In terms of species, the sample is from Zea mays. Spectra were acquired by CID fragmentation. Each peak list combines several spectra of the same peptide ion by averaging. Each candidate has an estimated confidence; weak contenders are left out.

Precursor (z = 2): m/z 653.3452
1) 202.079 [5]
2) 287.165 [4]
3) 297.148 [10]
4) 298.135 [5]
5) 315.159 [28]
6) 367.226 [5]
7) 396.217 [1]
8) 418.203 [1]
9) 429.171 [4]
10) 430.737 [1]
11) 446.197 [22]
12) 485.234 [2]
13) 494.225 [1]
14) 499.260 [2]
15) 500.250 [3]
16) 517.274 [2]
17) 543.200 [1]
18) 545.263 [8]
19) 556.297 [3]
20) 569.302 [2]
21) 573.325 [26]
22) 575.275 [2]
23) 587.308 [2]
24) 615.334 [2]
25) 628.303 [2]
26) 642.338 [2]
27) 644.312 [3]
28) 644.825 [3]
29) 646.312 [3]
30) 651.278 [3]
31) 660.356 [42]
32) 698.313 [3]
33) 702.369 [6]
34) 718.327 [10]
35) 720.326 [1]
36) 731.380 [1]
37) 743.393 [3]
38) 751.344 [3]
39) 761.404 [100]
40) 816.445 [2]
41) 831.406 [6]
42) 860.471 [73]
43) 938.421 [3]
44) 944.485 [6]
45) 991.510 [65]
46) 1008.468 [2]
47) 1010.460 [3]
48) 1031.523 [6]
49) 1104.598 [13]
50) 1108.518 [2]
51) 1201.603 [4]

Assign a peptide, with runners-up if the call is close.
NSLMVTSPTSLR, secure

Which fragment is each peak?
{"761.404": "y7", "860.471": "y8", "991.510": "y9", "660.356": "y6", "315.159": "b3", "573.325": "y5", "446.197": "b4", "1104.598": "y10", "297.148": "b3-H2O", "545.263": "b5", "202.079": "b2", "298.135": "b3-NH3", "429.171": "b4-NH3", "287.165": "a3", "556.297": "y5-NH3", "743.393": "y7-H2O", "644.825": "precursor-NH3^2", "646.312": "b6", "517.274": "a5", "628.303": "b6-H2O", "587.308": "y11-H2O^2", "642.338": "y6-H2O", "418.203": "a4", "430.737": "y8^2"}

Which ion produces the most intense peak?
Ion: y7. m/z: 761.404. Corresponds to the last 7 residues (TSPTSLR), charge 1+.

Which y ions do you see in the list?
y5, y6, y7, y8, y9 and y10.